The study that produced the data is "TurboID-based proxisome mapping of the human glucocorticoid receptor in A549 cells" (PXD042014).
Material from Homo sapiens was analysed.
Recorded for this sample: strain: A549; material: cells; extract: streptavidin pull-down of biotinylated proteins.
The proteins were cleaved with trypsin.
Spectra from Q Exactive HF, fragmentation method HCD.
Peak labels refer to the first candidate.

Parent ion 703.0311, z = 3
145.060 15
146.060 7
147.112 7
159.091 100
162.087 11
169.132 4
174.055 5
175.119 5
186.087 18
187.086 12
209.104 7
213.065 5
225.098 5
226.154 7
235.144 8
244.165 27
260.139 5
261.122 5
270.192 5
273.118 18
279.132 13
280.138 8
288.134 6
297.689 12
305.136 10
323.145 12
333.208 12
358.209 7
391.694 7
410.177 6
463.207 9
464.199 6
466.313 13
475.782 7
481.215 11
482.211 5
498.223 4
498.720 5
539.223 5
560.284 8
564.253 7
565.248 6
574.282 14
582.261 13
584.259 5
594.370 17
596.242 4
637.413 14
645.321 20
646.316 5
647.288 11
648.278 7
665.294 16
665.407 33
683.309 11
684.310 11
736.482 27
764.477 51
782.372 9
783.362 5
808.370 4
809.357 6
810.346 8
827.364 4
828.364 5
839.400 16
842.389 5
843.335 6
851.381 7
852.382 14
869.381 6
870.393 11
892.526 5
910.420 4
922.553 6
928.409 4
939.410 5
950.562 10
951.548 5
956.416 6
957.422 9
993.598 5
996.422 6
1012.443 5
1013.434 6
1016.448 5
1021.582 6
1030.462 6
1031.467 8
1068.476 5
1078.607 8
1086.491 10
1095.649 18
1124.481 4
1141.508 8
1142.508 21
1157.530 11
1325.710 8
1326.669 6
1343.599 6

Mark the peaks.
- y(1) +K, 147.112
- y(2) +P, 244.165
- y(3) +N, 358.209
- y(5) +SE, 574.282
- y(6) +A, 645.321
- y(7) +H, 782.372
- y(7)++, 391.694
- y(8) +G, 839.400
- y(10) +GW[Trp->Kynurenin], 1086.491
- y(11) +A, 1157.530
- y(12) +W, 1343.599
- b(2) +RI, 270.192
- b(4) +PV, 466.313
- b(5) +Q, 594.370
- b(5)++, 297.689
- b(6) +A, 665.407
- b(6)++, 333.208
- b(7) +V, 764.477
- b(8) +W, 950.562
- b(8)++, 475.782
- b(9) +A, 1021.582
- b(10) +G, 1078.607
- b(12) +W[Trp->Kynurenin]G, 1325.710
- y(2)-H2O, 226.154
- y(5)-NH3++, 279.132
- y(9)-NH3, 1012.443
- y(10)-H2O, 1068.476
- b(3)-H2O++, 175.119
- a(6), 637.413
- a(7), 736.482
- a(9), 993.598
- internal-HA, 209.104
- immonium W, 159.091

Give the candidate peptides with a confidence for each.
RIPVQAVWAGW[Trp->Kynurenin]GHASENPK - 0.90

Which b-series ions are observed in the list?
b2, b4, b5, b6, b7, b8, b9, b10 and b12.